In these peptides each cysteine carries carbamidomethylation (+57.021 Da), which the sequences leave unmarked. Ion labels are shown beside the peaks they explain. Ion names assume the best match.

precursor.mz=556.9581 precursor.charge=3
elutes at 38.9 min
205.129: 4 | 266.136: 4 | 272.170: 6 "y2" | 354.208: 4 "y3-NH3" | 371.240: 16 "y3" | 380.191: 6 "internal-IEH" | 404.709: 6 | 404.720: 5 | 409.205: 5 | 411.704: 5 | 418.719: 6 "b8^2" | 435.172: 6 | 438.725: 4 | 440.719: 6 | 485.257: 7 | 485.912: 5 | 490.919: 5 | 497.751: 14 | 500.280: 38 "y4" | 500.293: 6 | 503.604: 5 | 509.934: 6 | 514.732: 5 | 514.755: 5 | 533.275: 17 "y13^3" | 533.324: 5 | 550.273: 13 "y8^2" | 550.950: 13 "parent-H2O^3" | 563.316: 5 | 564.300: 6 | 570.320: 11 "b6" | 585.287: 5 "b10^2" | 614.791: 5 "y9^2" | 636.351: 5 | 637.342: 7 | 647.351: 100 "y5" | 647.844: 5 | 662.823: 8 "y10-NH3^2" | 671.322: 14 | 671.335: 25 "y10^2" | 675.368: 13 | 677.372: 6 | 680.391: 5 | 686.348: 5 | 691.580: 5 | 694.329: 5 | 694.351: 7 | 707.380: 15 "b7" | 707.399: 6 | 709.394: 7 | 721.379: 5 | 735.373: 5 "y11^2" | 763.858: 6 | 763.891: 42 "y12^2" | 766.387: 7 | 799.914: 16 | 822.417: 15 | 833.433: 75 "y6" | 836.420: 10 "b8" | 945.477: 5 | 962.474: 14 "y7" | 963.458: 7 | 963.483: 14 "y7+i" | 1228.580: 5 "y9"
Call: AAGKIEHEWFEVPR
ID confidence: 99%
Competing matches: none
Mods: none
Calculated mass: 1667.8420 Da
Precursor mass error: +6.3 ppm
Share of listed intensity explained: 63%
Source protein: Dihydromethanophenazine:CoB--CoM heterodisulfide reductase subunit D (NEF87_004857, A0ABY6HYH4)
Protein positions: 334-347
Neutral mass: 1667.852 Da

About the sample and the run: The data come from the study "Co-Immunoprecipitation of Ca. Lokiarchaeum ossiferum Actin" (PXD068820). The sample is from Candidatus Lokiarchaeum ossiferum. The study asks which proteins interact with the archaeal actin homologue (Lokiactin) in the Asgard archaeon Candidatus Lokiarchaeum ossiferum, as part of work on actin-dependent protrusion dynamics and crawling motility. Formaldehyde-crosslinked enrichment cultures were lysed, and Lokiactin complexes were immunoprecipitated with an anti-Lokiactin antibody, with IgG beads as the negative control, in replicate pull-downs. Conditions of this sample: material: formaldehyde-crosslinked cell lysate; treatment: IgG beads (control); extract: immunoprecipitation, on-bead digest. The proteins had been digested by trypsin. Acquisition was done on timsTOF HT.